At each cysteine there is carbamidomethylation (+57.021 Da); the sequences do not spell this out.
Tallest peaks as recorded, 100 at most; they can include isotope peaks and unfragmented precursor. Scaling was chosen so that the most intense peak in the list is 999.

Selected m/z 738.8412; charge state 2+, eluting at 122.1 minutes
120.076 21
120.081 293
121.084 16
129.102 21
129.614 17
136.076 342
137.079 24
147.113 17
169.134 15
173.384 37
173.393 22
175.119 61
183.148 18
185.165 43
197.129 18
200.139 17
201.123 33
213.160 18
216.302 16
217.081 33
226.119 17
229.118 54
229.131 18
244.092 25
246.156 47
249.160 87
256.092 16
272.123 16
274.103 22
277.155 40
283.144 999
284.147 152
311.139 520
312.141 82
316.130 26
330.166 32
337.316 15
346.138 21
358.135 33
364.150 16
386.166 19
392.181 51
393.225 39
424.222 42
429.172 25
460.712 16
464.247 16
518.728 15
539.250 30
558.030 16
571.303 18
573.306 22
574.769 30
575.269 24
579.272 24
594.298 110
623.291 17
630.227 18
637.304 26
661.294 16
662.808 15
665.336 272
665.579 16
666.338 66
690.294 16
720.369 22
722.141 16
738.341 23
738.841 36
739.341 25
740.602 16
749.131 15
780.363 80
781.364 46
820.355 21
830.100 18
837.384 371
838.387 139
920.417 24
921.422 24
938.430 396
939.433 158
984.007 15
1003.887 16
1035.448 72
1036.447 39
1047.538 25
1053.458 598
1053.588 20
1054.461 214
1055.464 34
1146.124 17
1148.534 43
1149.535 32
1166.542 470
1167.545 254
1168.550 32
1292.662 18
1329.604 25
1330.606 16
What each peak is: 120.081 Imm-F | 121.084 Imm-F iso1 | 136.076 Imm-Y | 137.079 Imm-Y iso1 | 175.119 y(1) | 201.123 internal LD-CO | 217.081 internal DT | 229.118 internal LD | 229.131 y(2)-NH3 | 244.092 internal GDA | 246.156 y(2) | 249.160 internal YL-CO | 256.092 internal DTG-H2O | 274.103 internal DTG | 277.155 internal YL | 283.144 a(2) | 284.147 a(2) iso1 | 311.139 b(2) | 312.141 b(2) iso1 | 330.166 internal LDT | 392.181 internal YLD | 393.225 y(3) | 424.222 b(3) | 460.712 y(9)-H2O++ | 539.250 b(4) | 574.769 y(11)-H2O++ | 575.269 y(11)-H2O++ iso1 | 594.298 y(5) | 665.336 y(6) | 666.338 y(6) iso1 | 738.841 parent++ | 739.341 parent++ iso1 | 780.363 y(7) | 781.364 y(7) iso1 | 820.355 y(8)-NH3 | 837.384 y(8) | 838.387 y(8) iso1 | 920.417 y(9)-H2O | 921.422 y(9)-H2O iso1 | 938.430 y(9) | 939.433 y(9) iso1 | 1035.448 y(10)-H2O | 1036.447 y(10)-H2O iso1 | 1053.458 y(10) | 1054.461 y(10) iso1 | 1055.464 y(10) iso2 | 1148.534 y(11)-H2O | 1149.535 y(11)-H2O iso1 | 1166.542 y(11) | 1167.545 y(11) iso1 | 1168.550 y(11) iso2 | 1329.604 y(12) | 1330.606 y(12) iso1
Peptide: FYLDTGDASNFAR, probability 99%
Molecular formula: C66H93N17O22
Calculated monoisotopic mass: 1475.6681 Da
Precursor error: -0.2 ppm
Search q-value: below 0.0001
Residues the ladder does not order: S9-N10

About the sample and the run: The sample: organism: human gut microbiota; material: fecal microbes (stool). Cleavage enzyme: trypsin. Note that the data were acquired on Orbitrap Fusion with HCD fragmentation.